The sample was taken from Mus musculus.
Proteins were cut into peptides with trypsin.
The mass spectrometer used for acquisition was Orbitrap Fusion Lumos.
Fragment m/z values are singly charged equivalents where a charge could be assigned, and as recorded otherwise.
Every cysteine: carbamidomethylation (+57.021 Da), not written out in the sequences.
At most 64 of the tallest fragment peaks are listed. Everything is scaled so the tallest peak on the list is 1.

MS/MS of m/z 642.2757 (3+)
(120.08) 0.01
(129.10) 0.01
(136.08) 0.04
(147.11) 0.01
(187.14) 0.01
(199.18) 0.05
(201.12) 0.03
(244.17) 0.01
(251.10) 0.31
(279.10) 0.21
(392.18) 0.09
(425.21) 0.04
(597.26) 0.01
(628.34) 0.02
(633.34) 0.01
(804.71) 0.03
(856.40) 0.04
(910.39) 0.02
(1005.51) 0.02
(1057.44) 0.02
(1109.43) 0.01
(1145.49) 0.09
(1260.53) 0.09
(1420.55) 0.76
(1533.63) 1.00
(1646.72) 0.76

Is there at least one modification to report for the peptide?
Nope.

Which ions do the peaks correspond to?
425.21 y3 +SYR, 597.26 y5 +GD, 1145.49 y9, 1260.53 y10 +D, 1420.55 y11 +C, 1533.63 y12 +L, 1646.72 y13 +L, 279.10 b2 +DY, 392.18 b3 +L, 251.10 a2, 136.08 Y immonium

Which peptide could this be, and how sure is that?
DYLLCDYNRDGDSYR
Assignment confidence: 0.99
Other possibilities: -

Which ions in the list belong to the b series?
b2 and b3.

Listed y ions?
y3, y5, y9, y10, y11, y12 and y13.

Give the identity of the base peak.
What appears at m/z 1533.63 is y12, namely the last 12 residues (LCDYNRDGDSYR), charge 1+.